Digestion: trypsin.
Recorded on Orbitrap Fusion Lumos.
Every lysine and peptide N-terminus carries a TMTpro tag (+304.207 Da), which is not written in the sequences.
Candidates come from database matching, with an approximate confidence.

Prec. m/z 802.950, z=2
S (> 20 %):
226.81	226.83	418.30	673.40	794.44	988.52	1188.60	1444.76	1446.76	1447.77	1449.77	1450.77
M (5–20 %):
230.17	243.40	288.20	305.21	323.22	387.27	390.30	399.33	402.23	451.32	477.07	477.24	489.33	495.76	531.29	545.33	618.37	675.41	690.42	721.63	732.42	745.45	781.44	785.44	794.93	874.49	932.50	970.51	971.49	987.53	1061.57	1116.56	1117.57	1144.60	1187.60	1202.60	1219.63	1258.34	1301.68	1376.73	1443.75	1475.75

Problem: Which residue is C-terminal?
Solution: Arginine, written R.

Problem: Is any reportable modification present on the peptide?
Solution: Negative.

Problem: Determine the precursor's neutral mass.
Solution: First m/z − 1.00728, then × 2: 1603.885 Da.

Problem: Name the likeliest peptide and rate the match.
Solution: {"LAENAEGAGTVLR": "99%"}

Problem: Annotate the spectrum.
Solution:
| m/z | ion |
|---|---|
| 288.20 | y2 +LR |
| 387.27 | y3 +V |
| 545.33 | y5 +GT |
| 673.40 | y7 +GA |
| 987.53 | y10 +NAE |
| 1116.56 | y11 +E |
| 1187.60 | y12 +A |
| 418.30 | b1 +L |
| 489.33 | b2 +A |
| 618.37 | b3 +E |
| 732.42 | b4 +N |
| 932.50 | b6 +AE |
| 1117.57 | b9 +GAG |
| 785.44 | b5-H2O |
| 971.49 | b7-H2O |
| 390.30 | a1 |
| 794.44 | p-NH3++ |
| 305.21 | whole tag |